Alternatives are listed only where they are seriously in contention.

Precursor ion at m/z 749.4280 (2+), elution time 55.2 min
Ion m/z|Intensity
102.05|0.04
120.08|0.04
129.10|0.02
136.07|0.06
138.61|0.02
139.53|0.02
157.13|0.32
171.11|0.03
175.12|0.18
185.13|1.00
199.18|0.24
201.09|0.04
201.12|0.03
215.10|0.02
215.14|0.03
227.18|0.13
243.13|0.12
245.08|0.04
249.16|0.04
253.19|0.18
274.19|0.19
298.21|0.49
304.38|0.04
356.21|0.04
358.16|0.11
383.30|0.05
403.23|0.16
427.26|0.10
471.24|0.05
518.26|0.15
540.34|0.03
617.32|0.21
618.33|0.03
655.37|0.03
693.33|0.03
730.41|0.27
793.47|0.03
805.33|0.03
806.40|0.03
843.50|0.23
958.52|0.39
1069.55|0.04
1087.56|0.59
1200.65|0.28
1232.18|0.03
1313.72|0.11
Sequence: IALLEDLIVDEVR (prob. 99%)
Modified residues: none
Calculated monoisotopic mass: 1496.8450 Da
Matched intensity: 88%
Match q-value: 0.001
Neutral mass: 1496.841 Da
Fragment matches:
ion	m/z
y1	175.12
y2	274.19
y3	403.23
y4	518.26
y5	617.32
y6	730.41
y7	843.50
y8	958.52
y9	1087.56
y10	1200.65
y11	1313.72
b2	185.13
b3	298.21
b5	540.34
b6	655.37
y8-17^2	471.24
y9-18	1069.55
a2	157.13
internal LL-28	199.18
internal VD	215.10
internal LE-28	215.14
internal LL	227.18
internal LE	243.13
internal ED	245.08
internal LLE	356.21
internal LED	358.16
internal ALLE	427.26
imm(E)	102.05

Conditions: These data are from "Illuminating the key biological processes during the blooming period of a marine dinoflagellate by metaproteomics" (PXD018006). The material is from Prorocentrum donghaiense. Metaproteomic comparison of field-collected cells of the bloom-forming marine dinoflagellate Prorocentrum donghaiense at non-bloom, mid-bloom and late-bloom stages, asking how high biomass growth is sustained under low CO2 and inorganic nutrients. The deposited runs appear to be high-pH fractions of peptide samples. Trypsin digestion, Strata-X C18 desalting, high-pH reversed-phase fractionation into 10 fractions, each analysed twice by nano-LC-MS/MS on a Q Exactive HF, data-dependent top-30 acquisition, label-free. Sample conditions: material: cells (field phytoplankton); setting: coastal sea, dinoflagellate bloom area; extract: tryptic peptides, high-pH reversed-phase fraction. The proteins underwent trypsin digestion. Fragmentation: HCD; instrument: Q Exactive HF.